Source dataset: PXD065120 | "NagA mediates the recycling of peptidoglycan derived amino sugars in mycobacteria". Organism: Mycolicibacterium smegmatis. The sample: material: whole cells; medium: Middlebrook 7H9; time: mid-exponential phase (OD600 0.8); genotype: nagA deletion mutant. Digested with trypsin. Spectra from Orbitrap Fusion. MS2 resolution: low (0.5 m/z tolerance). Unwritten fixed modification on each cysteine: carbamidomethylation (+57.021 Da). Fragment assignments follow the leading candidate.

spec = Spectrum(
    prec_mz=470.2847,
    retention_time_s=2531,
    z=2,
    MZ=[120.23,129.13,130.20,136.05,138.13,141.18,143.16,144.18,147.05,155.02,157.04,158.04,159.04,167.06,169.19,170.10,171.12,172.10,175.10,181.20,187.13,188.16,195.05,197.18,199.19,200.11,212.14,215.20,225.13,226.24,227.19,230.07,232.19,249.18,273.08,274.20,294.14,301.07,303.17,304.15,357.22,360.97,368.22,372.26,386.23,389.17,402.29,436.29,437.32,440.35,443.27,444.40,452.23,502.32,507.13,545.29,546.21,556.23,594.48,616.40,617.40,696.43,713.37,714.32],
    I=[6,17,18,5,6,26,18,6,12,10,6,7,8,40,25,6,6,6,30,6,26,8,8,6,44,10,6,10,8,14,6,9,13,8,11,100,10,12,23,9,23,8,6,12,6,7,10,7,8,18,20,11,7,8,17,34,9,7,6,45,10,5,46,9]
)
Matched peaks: 175.10 -> y1+, 274.20 -> y2+, 389.17 -> y3+, 545.29 -> y5+, 616.40 -> y6+, 713.37 -> y7+, 357.22 -> y7++, 227.19 -> b2+, 452.23 -> b5+, 157.04 -> y1-H2O+, 158.04 -> y1-NH3+, 696.43 -> y7-NH3+, 199.19 -> a2+, 546.21 -> y5+ iso1, 617.40 -> y6+ iso1, 714.32 -> y7+ iso1
Leading candidate: LIPAGVDVR - firm, 99%
PTMs: none
Molecular formula: C42H74N12O12
Intensity explained: 41%
Bonds covered: 7 of 8
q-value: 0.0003
Observed mass: 938.555 Da
Order not shown by the fragments: none